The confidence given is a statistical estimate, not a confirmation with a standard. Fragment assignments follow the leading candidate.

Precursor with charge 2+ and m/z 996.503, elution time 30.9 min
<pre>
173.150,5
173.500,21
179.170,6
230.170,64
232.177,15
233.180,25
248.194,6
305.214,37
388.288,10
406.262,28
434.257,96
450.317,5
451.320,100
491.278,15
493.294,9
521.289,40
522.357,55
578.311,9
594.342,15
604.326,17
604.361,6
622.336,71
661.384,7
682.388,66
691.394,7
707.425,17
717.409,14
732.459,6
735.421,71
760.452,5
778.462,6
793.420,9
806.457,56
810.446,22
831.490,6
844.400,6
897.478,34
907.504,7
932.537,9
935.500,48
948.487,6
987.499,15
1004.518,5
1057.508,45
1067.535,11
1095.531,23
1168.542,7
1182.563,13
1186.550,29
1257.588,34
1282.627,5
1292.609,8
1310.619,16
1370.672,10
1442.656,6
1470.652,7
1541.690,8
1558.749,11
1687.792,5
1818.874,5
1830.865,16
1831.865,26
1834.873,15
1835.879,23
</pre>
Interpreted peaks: y1 451.320 | b1 434.257 | b4 735.421 | b3 622.336 | y3 682.388 | b5 806.457 | y2 522.357 | b6 935.500 | y6 1057.508 | b2 521.289 | cleaved tag 305.214 | y5 897.478 | y8 1257.588 | y7 1186.550 | a1 406.262 | b7 1095.531 | y4 810.446 | b3-H2O 604.326 | a4 707.425 | b9 1310.619 | a3 594.342 | precursor-H2O++ 987.499 | b4-H2O 717.409 | b8 1182.563 | a7 1067.535 | y11 1558.749 | y9 1370.672 | y4-NH3 793.420 | a2 493.294 | b11 1541.690 | b9-H2O 1292.609 | a6 907.504 | b10 1470.652 | y7-H2O 1168.542 | a5 778.462 | a10 1442.656 | a9 1282.627
Best hit: [+304.2071]-ESTLAEC[+57.0215]SQC[+57.0215]AK[+304.2071], probability 99%
Molecular formula: C69[13C]14H140N18[15N]4O29S2
Backbone bonds with an ion: 11 of 11
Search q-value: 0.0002
Protein match: Chloride channel CLIC-like protein 1 (Clcc1, Q9WU61)
Protein's organism: Rattus norvegicus
Observed mass: 1990.991 Da
Stretches of unproven order: none

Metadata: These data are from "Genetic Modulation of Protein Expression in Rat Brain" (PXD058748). The sample comes from Rattus norvegicus. Sample conditions: material: whole brain. Proteolytic enzyme: trypsin. Instrument and fragmentation method: Orbitrap Fusion, HCD.